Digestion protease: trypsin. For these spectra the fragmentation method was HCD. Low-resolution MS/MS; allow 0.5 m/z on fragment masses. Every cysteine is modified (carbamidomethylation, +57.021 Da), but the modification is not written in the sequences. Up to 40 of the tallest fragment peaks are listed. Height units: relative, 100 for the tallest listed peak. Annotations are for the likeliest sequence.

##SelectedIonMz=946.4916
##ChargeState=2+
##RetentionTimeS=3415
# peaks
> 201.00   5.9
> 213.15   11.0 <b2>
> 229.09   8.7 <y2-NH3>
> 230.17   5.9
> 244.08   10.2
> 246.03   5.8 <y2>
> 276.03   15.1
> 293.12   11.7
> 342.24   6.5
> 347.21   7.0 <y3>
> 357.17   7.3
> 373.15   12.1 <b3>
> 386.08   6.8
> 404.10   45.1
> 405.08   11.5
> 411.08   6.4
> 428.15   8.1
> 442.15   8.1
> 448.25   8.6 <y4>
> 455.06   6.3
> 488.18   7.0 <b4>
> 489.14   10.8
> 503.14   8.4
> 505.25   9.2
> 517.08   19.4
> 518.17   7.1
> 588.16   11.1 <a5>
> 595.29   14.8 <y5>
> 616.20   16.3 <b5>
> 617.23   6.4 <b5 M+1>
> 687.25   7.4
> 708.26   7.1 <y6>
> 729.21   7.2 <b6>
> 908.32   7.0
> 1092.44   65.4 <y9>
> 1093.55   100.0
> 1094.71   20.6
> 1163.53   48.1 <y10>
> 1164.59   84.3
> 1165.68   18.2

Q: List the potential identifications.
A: VICDQIAPTWIFTTAR (0.99)

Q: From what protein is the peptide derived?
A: Riboflavin biosynthesis protein RibD (ribD, P17618), residues 231 to 246.

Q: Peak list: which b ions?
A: b2, b3, b4, b5 and b6.

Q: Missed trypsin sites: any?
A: No.